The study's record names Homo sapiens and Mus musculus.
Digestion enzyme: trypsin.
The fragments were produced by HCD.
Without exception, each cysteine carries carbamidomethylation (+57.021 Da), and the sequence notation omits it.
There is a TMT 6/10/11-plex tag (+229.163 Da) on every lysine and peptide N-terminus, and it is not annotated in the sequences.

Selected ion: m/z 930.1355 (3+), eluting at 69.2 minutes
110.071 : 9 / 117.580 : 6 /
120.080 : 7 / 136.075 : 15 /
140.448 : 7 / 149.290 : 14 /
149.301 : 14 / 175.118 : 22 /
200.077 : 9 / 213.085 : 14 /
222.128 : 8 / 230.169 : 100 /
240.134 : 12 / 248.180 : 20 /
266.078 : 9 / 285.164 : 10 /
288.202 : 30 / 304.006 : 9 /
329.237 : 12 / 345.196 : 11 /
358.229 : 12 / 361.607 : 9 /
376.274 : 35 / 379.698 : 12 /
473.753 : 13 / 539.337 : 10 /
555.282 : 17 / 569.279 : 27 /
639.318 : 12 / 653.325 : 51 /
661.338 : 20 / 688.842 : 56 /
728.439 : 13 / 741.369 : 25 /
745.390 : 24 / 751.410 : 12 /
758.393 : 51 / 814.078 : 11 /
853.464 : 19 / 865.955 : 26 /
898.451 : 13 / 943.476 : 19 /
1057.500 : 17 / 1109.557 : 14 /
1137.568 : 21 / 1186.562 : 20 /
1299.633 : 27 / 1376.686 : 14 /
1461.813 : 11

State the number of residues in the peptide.
Residue count: 23.

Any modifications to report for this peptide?
The answer is no.

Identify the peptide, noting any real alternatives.
DRPSSAMYPAAILENGQPPNFQR (confident)

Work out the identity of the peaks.
y1 +R = 175.118, y5 = 661.338, y6 +P = 758.393, y6^2+ = 379.698, y8 +GQ = 943.476, y9 +N = 1057.500, y10 +E = 1186.562, y11 +L = 1299.633, b1 +D = 345.196, b8 = 1137.568, b8^2+ = 569.279, b10^2+ +PA = 653.325, b11 +A = 1376.686, b11^2+ = 688.842, b12^2+ +I = 745.390, y2-H2O = 285.164, y6-NH3 = 741.369, a8 = 1109.557, int. PAA = 240.134, imm F = 120.080, imm Y = 136.075, intact tag = 230.169

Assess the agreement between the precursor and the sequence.
m/z (calc) = 930.1395; error = -4.3 ppm.

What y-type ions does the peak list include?
y1, y5, y6, y8, y9, y10 and y11.

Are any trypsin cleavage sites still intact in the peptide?
No site was missed.

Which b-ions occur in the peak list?
b1, b8, b10, b11 and b12.